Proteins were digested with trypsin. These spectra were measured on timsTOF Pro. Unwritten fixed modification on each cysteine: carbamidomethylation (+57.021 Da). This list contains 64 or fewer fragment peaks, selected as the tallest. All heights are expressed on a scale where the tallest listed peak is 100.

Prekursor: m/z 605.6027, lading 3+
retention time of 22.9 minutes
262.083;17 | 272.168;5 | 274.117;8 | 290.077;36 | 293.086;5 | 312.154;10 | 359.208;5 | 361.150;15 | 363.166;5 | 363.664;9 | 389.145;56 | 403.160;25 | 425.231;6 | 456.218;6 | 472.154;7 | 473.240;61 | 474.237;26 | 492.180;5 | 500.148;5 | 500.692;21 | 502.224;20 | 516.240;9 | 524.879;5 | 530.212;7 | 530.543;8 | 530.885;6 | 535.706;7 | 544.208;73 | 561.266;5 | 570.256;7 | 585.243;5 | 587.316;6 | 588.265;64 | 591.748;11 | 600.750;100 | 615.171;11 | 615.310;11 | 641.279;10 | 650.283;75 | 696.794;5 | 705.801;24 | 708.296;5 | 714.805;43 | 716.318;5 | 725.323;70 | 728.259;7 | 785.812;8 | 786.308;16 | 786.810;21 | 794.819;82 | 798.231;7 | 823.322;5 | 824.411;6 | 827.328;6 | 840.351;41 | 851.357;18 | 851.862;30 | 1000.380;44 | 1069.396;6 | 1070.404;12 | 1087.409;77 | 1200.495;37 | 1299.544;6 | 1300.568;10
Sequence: ILCEVLSCDHN[Deamidated]GGSPR
P(correct): 99%
Lower-ranked matches: none found
Mods: deamidation on N11
Formula: C73H119N23O27S2
Monoisotopic mass: 1813.8087 Da
Intensity explained: 88%
Backbone bonds with an ion: 12 of 15
Neutral mass: 1813.786 Da
Peak labels:
262.083;17 = internal-CE-CO | 272.168;5 = y2 | 274.117;8 = internal-LC | 290.077;36 = internal-CE | 293.086;5 = ? | 312.154;10 = ? | 359.208;5 = a3 | 361.150;15 = internal-LSC | 363.166;5 = y7²⁺ | 363.664;9 = ? | 389.145;56 = internal-CEV | 403.160;25 = internal-LCE | 425.231;6 = ? | 456.218;6 = y5-NH3 | 472.154;7 = ? | 473.240;61 = y5 | 474.237;26 = ? | 492.180;5 = y9-NH3²⁺ | 500.148;5 = internal-SCDH | 500.692;21 = y9²⁺ | 502.224;20 = internal-LCEV | 516.240;9 = b4 | 524.879;5 = ? | 530.212;7 = y14³⁺ | 530.543;8 = y14³⁺ iso1 | 530.885;6 = ? | 535.706;7 = ? | 544.208;73 = y10²⁺ | 561.266;5 = ? | 570.256;7 = y6-H2O | 585.243;5 = ? | 587.316;6 = a5 | 588.265;64 = y6 | 591.748;11 = y11-H2O²⁺ | 600.750;100 = y11²⁺ | 615.171;11 = ? | 615.310;11 = b5 | 641.279;10 = y12-H2O²⁺ | 650.283;75 = y12²⁺ | 696.794;5 = ? | 705.801;24 = y13-H2O²⁺ | 708.296;5 = y7-NH3 | 714.805;43 = y13²⁺ | 716.318;5 = ? | 725.323;70 = y7 | 728.259;7 = ? | 785.812;8 = y14-H2O²⁺ | 786.308;16 = y14-NH3²⁺ | 786.810;21 = y14-NH3²⁺ iso1 | 794.819;82 = y14²⁺ | 798.231;7 = ? | 823.322;5 = y8-NH3 | 824.411;6 = ? | 827.328;6 = ? | 840.351;41 = y8 | 851.357;18 = y15²⁺ | 851.862;30 = y15²⁺ iso1 | 1000.380;44 = y9 | 1069.396;6 = y10-H2O | 1070.404;12 = ? | 1087.409;77 = y10 | 1200.495;37 = y11 | 1299.544;6 = ? | 1300.568;10 = ?